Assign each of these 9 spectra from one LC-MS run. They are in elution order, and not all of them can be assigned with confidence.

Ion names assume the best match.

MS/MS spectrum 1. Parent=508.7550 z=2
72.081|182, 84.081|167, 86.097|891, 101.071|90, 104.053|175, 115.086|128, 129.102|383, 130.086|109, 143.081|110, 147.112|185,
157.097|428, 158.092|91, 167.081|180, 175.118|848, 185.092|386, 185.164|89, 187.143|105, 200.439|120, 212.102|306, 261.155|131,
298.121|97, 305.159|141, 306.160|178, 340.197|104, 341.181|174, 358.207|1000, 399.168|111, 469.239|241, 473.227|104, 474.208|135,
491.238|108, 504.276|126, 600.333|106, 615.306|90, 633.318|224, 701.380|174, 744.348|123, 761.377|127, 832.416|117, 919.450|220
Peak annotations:
imm. K-NH3: 84.081
imm. L/I: 86.097
imm. M: 104.053
y1-H2O: 129.102
y1-NH3: 130.086
y1: 147.112
a2: 157.097
b2-H2O: 167.081
b2: 185.092
int(PN): 212.102
y2: 261.155
b3-H2O: 298.121
y3-H2O: 340.197
y3-NH3: 341.181
y3: 358.207
b4-H2O: 399.168
y4-H2O: 469.239
y5: 600.333
y6: 701.380
y7: 832.416
y8: 919.450
Ranking:
#1 PSMTLEPNK - 99%
Calculated monoisotopic mass: 1015.5008 Da; Precursor mass error: -5.3 ppm; Intensity explained: 65%

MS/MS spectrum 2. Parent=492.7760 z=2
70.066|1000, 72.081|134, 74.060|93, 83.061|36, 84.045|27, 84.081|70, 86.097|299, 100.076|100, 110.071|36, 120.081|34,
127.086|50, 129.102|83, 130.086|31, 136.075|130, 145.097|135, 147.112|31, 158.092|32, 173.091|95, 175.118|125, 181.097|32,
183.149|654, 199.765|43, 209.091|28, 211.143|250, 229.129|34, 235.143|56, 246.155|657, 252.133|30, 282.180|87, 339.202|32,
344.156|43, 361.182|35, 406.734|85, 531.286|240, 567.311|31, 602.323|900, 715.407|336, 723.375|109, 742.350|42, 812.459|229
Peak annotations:
imm. P: 70.066
imm. T: 74.060
imm. L/I: 86.097
a2: 145.097
y1-NH3: 158.092
b2: 173.091
y1: 175.118
int(PL-CO): 183.149
int(PL): 211.143
y2-NH3: 229.129
y2: 246.155
b3-H2O: 252.133
int(PLA): 282.180
int(PLAG): 339.202
y3-NH3: 344.156
y3: 361.182
y8++: 406.734
y5: 531.286
int(PLAGID): 567.311
y6: 602.323
y7: 715.407
y8: 812.459
Ranking:
#1 ATPLAGIDAR - 99%
Calculated monoisotopic mass: 983.5400 Da; Precursor mass error: -2.6 ppm; Intensity explained: 83%; Termini: one end was not made by the enzyme

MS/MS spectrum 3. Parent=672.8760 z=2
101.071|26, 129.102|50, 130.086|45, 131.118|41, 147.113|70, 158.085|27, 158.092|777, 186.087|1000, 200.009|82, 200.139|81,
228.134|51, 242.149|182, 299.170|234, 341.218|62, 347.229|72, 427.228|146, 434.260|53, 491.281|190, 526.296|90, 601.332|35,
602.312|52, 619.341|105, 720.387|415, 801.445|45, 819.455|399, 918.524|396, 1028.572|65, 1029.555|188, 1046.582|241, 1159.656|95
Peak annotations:
imm. Q: 101.071
y1-H2O: 129.102
y1-NH3: 130.086
y1: 147.113
a2: 158.092
b2: 186.087
int(QV-CO): 200.139
int(QV): 228.134
int(IQ): 242.149
b3: 299.170
int(IQV): 341.218
y3: 347.229
b4: 427.228
y4: 434.260
y5: 491.281
b5: 526.296
y6-H2O: 601.332
y6-NH3: 602.312
y6: 619.341
y7: 720.387
y8-H2O: 801.445
y8: 819.455
y9: 918.524
y10-H2O: 1028.572
y10-NH3: 1029.555
y10: 1046.582
y11: 1159.656
Ranking:
#1 [+57.0215]-GAIQVVTQGSSLK - 75%
#2 none of these - 25%

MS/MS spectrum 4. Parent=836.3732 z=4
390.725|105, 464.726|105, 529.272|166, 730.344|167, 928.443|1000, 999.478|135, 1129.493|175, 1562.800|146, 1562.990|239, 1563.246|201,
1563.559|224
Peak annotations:
y9++: 464.726
y5: 529.272
y7: 730.344
y9: 928.443
y10: 999.478
b12: 1129.493
Ranking:
#1 AGPASSLTGEEEPLVC[+57.0215]NEDEGAEAPTSNGPEAR selected as M+1 - 60%
#2 none of these - 40%

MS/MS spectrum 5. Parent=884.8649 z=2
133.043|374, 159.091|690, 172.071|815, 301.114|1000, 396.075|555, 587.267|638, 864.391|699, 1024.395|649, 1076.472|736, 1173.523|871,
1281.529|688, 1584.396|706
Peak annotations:
imm. C(cam): 133.043
imm. W: 159.091
b2: 172.071
b3: 301.114
y8: 1024.395
y11: 1281.529
Ranking:
#1 NGEWGTVC[+57.0215]DNGWNMK selected as M+1 - 90%
Calculated monoisotopic mass: 1766.7141 Da; Intensity explained: 50%

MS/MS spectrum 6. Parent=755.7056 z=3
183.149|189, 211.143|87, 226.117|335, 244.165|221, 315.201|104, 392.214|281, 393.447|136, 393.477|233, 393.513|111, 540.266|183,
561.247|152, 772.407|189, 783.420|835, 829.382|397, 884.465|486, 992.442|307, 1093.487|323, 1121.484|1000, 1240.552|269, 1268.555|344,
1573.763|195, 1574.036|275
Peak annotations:
int(PI-CO): 183.149
int(PI): 211.143
y2: 244.165
y3: 315.201
y7++: 392.214
int(PIEEA): 540.266
b9++: 561.247
y7: 783.420
b7: 829.382
y8: 884.465
b8: 992.442
a9: 1093.487
b9: 1121.484
a10: 1240.552
b10: 1268.555
Ranking:
#1 YGPRPEEYEFLTPIEEAPK - 90%
Calculated monoisotopic mass: 2264.1001 Da; Precursor mass error: -2.3 ppm; Intensity explained: 78%; Termini: one end was not made by the enzyme

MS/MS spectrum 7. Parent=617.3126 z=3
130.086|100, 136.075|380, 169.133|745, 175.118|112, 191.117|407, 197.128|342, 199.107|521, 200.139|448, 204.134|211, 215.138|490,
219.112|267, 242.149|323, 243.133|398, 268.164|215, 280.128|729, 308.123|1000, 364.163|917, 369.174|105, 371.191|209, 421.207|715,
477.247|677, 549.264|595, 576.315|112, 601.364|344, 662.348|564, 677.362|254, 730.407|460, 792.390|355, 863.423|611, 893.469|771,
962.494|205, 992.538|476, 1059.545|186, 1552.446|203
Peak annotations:
y1-NH3: 130.086
imm. Y: 136.075
int(PV-CO): 169.133
int(PV): 197.128
y2: 204.134
int(LE-CO): 215.138
int(IQ): 242.149
int(LE): 243.133
int(PVA): 268.164
a2: 280.128
b2: 308.123
y3: 364.163
int(QLE): 371.191
b3: 421.207
y4: 477.247
b4: 549.264
y5: 576.315
b5: 662.348
y6: 677.362
y7: 792.390
y8: 863.423
y9: 962.494
y10: 1059.545
Ranking:
#1 [+57.0215]-SYIQLEPVADTVIC[+57.0215]GK - 75%
#2 none of these - 25%

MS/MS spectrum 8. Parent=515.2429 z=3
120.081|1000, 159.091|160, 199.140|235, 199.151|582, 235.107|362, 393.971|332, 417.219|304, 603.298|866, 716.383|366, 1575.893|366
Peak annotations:
imm. F: 120.081
imm. W: 159.091
a2: 235.107
y3: 417.219
y4: 603.298
y5: 716.383
Ranking:
#1 DFTDTTFLWQNR - 90%
Calculated monoisotopic mass: 1542.7103 Da; Precursor mass error: -2.2 ppm; Intensity explained: 67%

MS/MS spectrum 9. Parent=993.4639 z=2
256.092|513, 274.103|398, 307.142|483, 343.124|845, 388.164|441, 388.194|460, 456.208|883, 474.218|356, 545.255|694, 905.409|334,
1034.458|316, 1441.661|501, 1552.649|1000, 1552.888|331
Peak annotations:
b2-H2O: 256.092
b2: 274.103
y2: 307.142
b3-H2O: 343.124
b4-H2O: 456.208
b4: 474.218
b5: 545.255
y7: 905.409
y8: 1034.458
y11: 1441.661
Ranking:
#1 [+57.0215]-DTSLAFFIENQLQDC[+57.0215]K - 40%
#2 none of these - 60%

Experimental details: This one is from Bos taurus. Cells incubated 12 h in RPMI with 20% EV-depleted FCS; EV isolated from supernatant by ultracentrifugation, trypsin-digested; nanoLC-MS/MS on Q Exactive HF with Ultimate 3000; label-free quantification in Progenesis QI, Mascot search. Sample conditions: strain: TBL20 (BL20 infected with Theileria annulata Hissar); material: extracellular vesicles from culture supernatant; treatment: Theileria annulata infection; time: 12 hours conditioning; medium: RPMI with 20% EV-depleted fetal calf serum; extract: ultracentrifugation EV pellet, tryptic digest. The peptides come from proteins digested with trypsin.